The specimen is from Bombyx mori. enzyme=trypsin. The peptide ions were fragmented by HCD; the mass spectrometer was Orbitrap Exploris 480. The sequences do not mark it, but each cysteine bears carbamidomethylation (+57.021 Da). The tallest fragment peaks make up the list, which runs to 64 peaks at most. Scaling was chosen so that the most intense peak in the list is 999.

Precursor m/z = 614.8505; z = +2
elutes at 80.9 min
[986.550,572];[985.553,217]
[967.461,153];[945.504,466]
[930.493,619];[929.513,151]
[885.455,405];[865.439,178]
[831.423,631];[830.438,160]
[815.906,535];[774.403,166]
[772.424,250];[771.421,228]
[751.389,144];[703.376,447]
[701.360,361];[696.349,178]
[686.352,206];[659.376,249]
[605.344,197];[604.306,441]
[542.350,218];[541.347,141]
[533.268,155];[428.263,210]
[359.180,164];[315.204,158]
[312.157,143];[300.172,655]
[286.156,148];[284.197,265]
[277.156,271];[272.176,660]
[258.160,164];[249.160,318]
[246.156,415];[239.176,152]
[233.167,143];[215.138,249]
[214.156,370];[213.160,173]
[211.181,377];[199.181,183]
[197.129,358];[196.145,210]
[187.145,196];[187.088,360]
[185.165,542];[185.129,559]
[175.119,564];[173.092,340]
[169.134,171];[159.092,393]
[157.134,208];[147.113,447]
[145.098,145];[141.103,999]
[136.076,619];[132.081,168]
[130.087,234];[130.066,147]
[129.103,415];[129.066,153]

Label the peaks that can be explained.
y1+ 175.119
y2+ 246.156
y5+ 533.268
y6+ 604.306
y7+ 703.376
y9+ 945.504
b2+ 185.129
b3+ 284.197
y7-NH3+ 686.352
a2+ 157.134

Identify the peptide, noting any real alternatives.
{"LAVLEVATADAR": "99%"}

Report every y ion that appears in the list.
y1, y2, y5, y6, y7 and y9.